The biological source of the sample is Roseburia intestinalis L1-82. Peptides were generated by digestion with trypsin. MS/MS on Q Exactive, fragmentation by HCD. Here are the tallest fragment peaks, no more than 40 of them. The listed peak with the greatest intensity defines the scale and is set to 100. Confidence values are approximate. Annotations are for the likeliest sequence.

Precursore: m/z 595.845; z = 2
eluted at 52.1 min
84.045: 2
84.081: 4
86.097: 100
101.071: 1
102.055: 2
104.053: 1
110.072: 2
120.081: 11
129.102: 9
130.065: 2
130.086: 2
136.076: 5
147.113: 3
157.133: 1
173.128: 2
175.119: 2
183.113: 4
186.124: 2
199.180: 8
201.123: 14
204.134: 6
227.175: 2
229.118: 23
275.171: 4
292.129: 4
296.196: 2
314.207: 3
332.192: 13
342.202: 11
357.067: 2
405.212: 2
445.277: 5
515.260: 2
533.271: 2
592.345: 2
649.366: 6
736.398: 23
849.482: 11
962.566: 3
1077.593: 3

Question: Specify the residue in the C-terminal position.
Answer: It is lysine (K).

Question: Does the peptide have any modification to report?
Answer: No modification to report.

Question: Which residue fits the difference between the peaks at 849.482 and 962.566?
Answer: gap=113.084; residue=leucine or isoleucine (L/I); residue mass=113.084

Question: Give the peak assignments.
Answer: 147.113: y1, 204.134: y2, 275.171: y3, 332.192: y4, 445.277: y5, 592.345: y6, 649.366: y7, 736.398: y8, 849.482: y9, 962.566: y10, 1077.593: y11, 229.118: b2, 342.202: b3, 129.102: y1-H2O, 130.086: y1-NH3, 186.124: y2-H2O, 201.123: a2, 314.207: a3, 199.180: internal II-CO, 227.175: internal II, 292.129: internal SGF, 405.212: internal ISGF, 84.081: immonium K-NH3, 86.097: immonium L/I, 120.081: immonium F

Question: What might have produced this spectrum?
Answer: IDIISGFLGAGK
ID confidence: 99%

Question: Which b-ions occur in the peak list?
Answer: b2 and b3.

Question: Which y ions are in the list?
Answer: y1, y2, y3, y4, y5, y6, y7, y8, y9, y10 and y11.